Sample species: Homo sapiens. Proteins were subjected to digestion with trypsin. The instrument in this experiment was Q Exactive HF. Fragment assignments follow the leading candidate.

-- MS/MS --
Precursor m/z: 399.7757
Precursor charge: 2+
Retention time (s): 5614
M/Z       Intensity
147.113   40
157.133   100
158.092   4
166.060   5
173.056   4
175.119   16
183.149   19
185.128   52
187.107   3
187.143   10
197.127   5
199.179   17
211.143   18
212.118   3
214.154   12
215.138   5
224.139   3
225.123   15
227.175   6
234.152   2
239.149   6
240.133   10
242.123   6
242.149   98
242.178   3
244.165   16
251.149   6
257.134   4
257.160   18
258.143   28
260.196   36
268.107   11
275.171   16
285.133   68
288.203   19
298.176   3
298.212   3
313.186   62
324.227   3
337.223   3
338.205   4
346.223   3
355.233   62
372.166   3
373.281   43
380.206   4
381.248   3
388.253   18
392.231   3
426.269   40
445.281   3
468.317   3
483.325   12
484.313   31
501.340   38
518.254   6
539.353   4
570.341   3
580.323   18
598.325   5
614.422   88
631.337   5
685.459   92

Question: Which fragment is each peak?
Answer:
m/z 147.113: y1
m/z 260.196: y2
m/z 373.281: y3
m/z 501.340: y4
m/z 614.422: y5
m/z 685.459: y6
m/z 185.128: b2
m/z 298.212: b3
m/z 426.269: b4
m/z 539.353: b5
m/z 483.325: y4-H2O
m/z 484.313: y4-NH3
m/z 157.133: a2
m/z 199.179: LL-CO internal
m/z 214.154: IQ-CO internal
m/z 227.175: LL internal
m/z 242.149: IQ internal
m/z 313.186: AIQ internal
m/z 355.233: IQL internal
m/z 468.317: IQLL internal

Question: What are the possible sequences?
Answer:
  LAIQLLK (85%)
  LAIQILK (5%)
  LALQIIK (5%)
Mass alone cannot separate the I and L versions.

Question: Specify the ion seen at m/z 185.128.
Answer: The peak at m/z 185.128 is assigned to b2, which represents the first 2 residues (LA), charge 1+.

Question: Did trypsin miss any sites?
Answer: Zero missed sites.

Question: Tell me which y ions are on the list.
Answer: y1, y2, y3, y4, y5 and y6.